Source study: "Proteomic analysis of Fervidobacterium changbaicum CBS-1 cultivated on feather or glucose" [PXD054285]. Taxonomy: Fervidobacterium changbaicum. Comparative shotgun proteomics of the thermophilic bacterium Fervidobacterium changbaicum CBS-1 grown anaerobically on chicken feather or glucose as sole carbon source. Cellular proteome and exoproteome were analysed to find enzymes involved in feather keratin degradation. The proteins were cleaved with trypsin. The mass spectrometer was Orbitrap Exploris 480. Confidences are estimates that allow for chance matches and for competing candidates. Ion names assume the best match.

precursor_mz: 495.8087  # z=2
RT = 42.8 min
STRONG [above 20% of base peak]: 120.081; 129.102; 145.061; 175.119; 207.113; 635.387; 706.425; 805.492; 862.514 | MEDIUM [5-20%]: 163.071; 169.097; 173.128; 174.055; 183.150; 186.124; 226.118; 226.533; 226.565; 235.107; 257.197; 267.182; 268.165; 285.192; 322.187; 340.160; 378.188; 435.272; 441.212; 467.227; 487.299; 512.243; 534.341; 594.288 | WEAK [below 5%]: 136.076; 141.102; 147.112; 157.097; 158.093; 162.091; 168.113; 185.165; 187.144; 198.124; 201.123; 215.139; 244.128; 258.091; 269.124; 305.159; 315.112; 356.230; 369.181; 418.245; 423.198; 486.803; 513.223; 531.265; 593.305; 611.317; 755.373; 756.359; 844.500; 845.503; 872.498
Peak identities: 175.12 is y(1) | 322.19 is y(2) | 435.27 is y(3) | 534.34 is y(4) | 635.39 is y(5) | 706.43 is y(6) | 805.49 is y(7) | 862.51 is y(8) | 186.12 is b(2) | 285.19 is b(3) | 356.23 is b(4) | 158.09 is y(1)-NH3 | 305.16 is y(2)-NH3 | 418.25 is y(3)-NH3 | 844.50 is y(8)-H2O | 168.11 is b(2)-H2O | 169.10 is b(2)-NH3 | 267.18 is b(3)-H2O | 268.17 is b(3)-NH3 | 257.20 is a(3) | 486.80 is parent-H2O^2 | 487.30 is parent-NH3^2 | 129.10 is int(GV-CO) | 157.10 is int(GV) | 173.13 is int(TV-CO) | 201.12 is int(TV) | 120.08 is imm F
Call: KGVATVLFR
Confidence: firm, 99%
Also possible: -
Modified residues: none
Calculated monoisotopic mass: 989.6022 Da
Precursor error: +0.7 ppm
Explained intensity: 59%
Cleavages seen: 8 of 8
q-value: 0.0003
Protein's organism: Fervidobacterium changbaicum
Neutral mass: 989.603 Da
Specificity: one end was not made by the enzyme